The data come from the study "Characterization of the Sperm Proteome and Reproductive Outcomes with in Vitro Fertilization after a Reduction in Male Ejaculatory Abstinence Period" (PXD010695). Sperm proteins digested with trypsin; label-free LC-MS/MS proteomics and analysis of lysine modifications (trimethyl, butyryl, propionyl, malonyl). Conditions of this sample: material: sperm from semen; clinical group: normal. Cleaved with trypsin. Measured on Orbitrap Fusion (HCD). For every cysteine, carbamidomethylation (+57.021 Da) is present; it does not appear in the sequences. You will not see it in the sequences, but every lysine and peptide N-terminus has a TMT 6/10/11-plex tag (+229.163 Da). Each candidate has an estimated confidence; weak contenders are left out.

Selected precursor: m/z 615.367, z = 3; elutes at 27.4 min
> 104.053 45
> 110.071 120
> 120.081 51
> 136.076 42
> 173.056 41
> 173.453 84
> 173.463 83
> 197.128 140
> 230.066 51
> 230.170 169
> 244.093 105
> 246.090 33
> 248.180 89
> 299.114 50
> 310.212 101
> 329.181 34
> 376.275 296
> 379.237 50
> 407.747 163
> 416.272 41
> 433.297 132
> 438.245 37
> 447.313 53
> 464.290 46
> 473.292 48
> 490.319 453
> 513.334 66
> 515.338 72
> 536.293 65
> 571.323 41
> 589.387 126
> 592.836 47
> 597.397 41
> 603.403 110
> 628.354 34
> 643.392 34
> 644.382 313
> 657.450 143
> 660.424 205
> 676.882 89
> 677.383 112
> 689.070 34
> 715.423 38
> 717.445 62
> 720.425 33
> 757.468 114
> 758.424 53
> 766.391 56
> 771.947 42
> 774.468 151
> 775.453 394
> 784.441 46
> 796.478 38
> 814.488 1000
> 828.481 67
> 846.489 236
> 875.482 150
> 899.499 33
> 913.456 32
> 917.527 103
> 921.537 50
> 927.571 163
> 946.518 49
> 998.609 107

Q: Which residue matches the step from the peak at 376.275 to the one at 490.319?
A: Gap 114.044: asparagine (N), residue mass 114.043.

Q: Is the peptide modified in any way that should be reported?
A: Yes, the peptide carries deamidation on N10.

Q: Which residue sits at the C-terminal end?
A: Lysine (K)

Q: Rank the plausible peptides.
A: SVVELGIAAN(deam)GINK
Certainty: very high, 98%

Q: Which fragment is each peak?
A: 173.06 (int N(deam)G), 230.17 (whole tag), 244.09 (int AN(deam)G), 376.28 (y1), 416.27 (b2), 473.29 (y2-NH3), 490.32 (y2), 515.34 (b3), 603.40 (y3), 643.39 (y4-NH3), 644.38 (b4), 660.42 (y4), 757.47 (b5), 758.42 (y5-NH3), 775.45 (y5), 796.48 (b6-H2O), 814.49 (b6), 846.49 (y6), 917.53 (y7), 927.57 (b7), 998.61 (b8)